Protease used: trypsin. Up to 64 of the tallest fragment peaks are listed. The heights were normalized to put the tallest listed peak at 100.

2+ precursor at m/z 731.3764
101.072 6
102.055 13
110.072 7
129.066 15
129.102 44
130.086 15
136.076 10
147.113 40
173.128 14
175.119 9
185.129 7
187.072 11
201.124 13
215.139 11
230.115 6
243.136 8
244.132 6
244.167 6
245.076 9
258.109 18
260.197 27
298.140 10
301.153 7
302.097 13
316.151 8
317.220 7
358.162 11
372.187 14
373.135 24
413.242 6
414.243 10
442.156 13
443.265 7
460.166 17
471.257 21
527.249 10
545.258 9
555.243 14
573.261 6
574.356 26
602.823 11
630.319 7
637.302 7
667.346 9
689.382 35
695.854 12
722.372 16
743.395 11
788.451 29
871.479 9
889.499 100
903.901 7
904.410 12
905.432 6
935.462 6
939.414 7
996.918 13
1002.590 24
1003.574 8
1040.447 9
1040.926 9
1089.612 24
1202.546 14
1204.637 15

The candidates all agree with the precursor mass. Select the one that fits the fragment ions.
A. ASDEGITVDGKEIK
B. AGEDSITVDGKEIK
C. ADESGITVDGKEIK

(B)
Matches among the b and y ions: 11 for A, 17 for B and 12 for C.

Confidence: 99%
Fragment assignments: 101.072 = a2 | 102.055 = imm. E | 129.066 = b2 | 129.102 = y1-H2O | 130.086 = y1-NH3 | 147.113 = y1 | 173.128 = SI-CO internal | 187.072 = GE internal | 201.124 = SI internal | 215.139 = IT internal | 230.115 = a3 | 245.076 = ED internal | 258.109 = b3 | 260.197 = y2 | 298.140 = DSI-H2O internal | 302.097 = GED internal | 316.151 = DSI internal | 373.135 = b4 | 442.156 = b5-H2O | 460.166 = b5 | 555.243 = b6-H2O | 574.356 = y5 | 602.823 = y11++ | 667.346 = y12++ | 689.382 = y6 | 695.854 = y13++ | 722.372 = parent-H2O++ | 788.451 = y7 | 871.479 = y8-H2O | 889.499 = y8 | 1002.590 = y9 | 1089.612 = y10 | 1202.546 = b12 | 1204.637 = y11